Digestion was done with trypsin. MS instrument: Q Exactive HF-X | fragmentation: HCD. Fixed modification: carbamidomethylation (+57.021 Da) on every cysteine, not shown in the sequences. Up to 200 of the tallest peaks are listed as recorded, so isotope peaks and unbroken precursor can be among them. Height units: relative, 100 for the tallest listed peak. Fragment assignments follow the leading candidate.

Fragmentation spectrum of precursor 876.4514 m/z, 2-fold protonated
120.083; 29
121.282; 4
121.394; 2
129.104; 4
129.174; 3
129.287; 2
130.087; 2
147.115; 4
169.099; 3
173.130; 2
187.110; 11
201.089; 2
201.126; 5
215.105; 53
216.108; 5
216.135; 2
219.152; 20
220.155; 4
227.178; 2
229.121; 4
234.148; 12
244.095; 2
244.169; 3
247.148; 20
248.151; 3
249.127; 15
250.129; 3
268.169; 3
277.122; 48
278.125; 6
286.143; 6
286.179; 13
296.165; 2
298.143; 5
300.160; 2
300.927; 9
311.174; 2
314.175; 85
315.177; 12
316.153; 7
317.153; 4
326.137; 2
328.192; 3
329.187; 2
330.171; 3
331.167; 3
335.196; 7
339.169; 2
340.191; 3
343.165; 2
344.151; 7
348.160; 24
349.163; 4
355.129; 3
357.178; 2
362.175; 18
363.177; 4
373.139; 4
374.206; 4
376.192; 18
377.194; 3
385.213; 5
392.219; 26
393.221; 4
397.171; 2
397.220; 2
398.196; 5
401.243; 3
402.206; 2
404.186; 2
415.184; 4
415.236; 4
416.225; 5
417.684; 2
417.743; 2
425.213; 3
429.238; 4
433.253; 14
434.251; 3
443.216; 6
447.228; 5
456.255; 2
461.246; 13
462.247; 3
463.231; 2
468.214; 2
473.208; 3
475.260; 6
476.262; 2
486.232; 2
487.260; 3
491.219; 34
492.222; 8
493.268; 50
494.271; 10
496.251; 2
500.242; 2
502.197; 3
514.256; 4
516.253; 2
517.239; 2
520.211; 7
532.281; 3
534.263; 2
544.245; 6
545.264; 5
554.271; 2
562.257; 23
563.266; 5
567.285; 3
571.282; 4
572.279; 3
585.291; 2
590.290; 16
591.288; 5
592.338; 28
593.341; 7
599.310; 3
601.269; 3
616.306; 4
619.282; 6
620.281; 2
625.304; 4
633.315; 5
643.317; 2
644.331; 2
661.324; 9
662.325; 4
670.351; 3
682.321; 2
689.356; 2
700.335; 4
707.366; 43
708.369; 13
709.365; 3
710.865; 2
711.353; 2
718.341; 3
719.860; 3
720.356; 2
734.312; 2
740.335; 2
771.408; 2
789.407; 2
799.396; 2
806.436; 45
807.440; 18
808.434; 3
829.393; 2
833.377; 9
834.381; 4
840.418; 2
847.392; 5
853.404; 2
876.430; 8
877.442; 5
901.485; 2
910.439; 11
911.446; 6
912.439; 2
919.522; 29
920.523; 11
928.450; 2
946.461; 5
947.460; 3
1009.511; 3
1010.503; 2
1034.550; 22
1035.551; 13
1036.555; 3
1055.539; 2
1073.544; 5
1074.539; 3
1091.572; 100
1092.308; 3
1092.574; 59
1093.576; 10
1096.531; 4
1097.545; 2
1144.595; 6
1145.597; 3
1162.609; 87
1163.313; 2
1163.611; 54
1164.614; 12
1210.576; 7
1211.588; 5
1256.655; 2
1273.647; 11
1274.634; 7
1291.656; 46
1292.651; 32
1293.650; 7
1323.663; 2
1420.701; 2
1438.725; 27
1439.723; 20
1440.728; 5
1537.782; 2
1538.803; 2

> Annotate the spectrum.
147.115: y1, 234.148: y2, 335.196: y3, 392.219: y4, 493.268: y5, 592.338: y6, 707.366: y7, 806.436: y8, 919.522: y9, 1034.550: y10, 1091.572: y11, 1162.609: y12, 1291.656: y13, 1438.725: y14, 719.860: y14^2, 1537.782: y15, 215.105: b2, 314.175: b3, 461.246: b4, 590.290: b5, 661.324: b6, 833.377: b8, 946.461: b9, 129.104: y1-18, 130.087: y1-17, 216.135: y2-18, 374.206: y4-18, 475.260: y5-18, 689.356: y7-18, 789.407: y8-17, 1144.595: y12-18, 1273.647: y13-18, 1274.634: y13-17, 710.865: y14-18^2, 711.353: y14-17^2, 296.165: b3-18, 643.317: b6-18, 700.335: b7-18, 928.450: b9-18, 187.110: a2, 286.179: a3, 433.253: a4, 173.130: int VT-28, 201.089: int EA, 201.126: int VT, 219.152: int VF-28, 229.121: int DI, 244.095: int AGD, 247.148: int VF, 249.127: int FE-28, 277.122: int FE, 286.143: int GDI, 298.143: int DVT-18, 316.153: int DVT, 328.192: int DIV, 348.160: int FEA, 362.175: int DVF, 373.139: int EAGD, 376.192: int VFE, 385.213: int GDIV, 443.216: int DIVD, 447.228: int VFEA, 491.219: int DVFE, 120.083: immonium F, 216.108: b2 isotope, 220.155: int VF-28 isotope, 248.151: int VF isotope, 250.129: int FE-28 isotope, 278.125: int FE isotope, 315.177: b3 isotope, 349.163: int FEA isotope, 363.177: int DVF isotope, 377.194: int VFE isotope, 393.221: y4 isotope, 462.247: b4 isotope, 476.262: y5-18 isotope, 492.222: int DVFE isotope, 494.271: y5 isotope, 591.288: b5 isotope, 593.341: y6 isotope, 662.325: b6 isotope, 708.369: y7 isotope, 720.356: y14^2 isotope, 807.440: y8 isotope, 834.381: b8 isotope, 920.523: y9 isotope, 947.460: b9 isotope, 1035.551: y10 isotope, 1036.555: y10 2nd isotope, 1092.574: y11 isotope, 1093.576: y11 2nd isotope, 1145.597: y12-18 isotope, 1163.611: y12 isotope, 1164.614: y12 2nd isotope, 1292.651: y13 isotope, 1293.650: y13 2nd isotope, 1439.723: y14 isotope, 1440.728: y14 2nd isotope

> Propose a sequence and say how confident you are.
VDVFEAGDIVDVTGTSK
ID confidence: 99%

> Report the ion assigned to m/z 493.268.
The annotation at m/z 493.268 is y5, which stands for the last 5 residues (TGTSK), charge 1+.

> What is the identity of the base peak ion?
m/z 1091.572 = y11; the last 11 residues (GDIVDVTGTSK), charge 1+.

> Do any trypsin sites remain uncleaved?
It has none.